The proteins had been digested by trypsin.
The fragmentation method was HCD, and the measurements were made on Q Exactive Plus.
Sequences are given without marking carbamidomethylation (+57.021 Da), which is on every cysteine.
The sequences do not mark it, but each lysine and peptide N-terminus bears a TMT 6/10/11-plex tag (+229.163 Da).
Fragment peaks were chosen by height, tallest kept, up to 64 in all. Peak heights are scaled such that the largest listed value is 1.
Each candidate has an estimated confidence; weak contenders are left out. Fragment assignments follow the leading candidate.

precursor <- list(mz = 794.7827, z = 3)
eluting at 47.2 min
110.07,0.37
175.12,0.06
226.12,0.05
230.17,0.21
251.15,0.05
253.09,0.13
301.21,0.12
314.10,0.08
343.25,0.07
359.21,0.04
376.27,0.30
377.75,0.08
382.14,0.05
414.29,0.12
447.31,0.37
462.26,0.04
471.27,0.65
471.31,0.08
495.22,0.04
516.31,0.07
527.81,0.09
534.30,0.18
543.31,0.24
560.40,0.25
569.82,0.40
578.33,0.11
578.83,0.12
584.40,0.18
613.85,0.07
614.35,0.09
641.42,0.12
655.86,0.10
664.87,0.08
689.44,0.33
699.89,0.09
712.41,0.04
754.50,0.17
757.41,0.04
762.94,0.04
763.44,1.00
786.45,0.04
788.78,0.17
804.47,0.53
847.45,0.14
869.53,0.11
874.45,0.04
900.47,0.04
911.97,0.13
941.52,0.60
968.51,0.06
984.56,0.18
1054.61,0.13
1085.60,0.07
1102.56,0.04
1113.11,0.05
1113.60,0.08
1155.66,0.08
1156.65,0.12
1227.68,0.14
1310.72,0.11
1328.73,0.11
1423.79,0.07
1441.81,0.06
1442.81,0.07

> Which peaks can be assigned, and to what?
376.27  y1
447.31  y2
560.40  y3
689.44  y4
804.47  y5
941.52  y6
471.27  y6++
1054.61  y7
527.81  y7++
1155.66  y8
578.33  y8++
613.85  y9++
699.89  y11++
757.41  y12++
301.21  b1
414.29  b2
471.31  b3
584.40  b4
641.42  b5
754.50  b6
869.53  b7
984.56  b8
1085.60  b9
1156.65  b10
1227.68  b11
1328.73  b12
1441.81  b13
847.45  b15++
911.97  b16++
968.51  b17++
786.45  y5-H2O
462.26  y6-H2O++
569.82  y8-NH3++
1310.72  b12-H2O
1423.79  b13-H2O
788.78  prec-H2O+++
251.15  int. IH
253.09  int. HD
382.14  int. HDE
495.22  int. IHDE
110.07  imm. H
230.17  cleaved tag
614.35  y9++ isotope
1442.81  b13 isotope

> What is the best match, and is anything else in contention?
  ALGIGIDDTAATIHDELAK (high)

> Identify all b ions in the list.
b1, b2, b3, b4, b5, b6, b7, b8, b9, b10, b11, b12, b13, b15, b16 and b17.

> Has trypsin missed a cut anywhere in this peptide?
No.

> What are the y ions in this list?
y1, y2, y3, y4, y5, y6, y7, y8, y9, y11 and y12.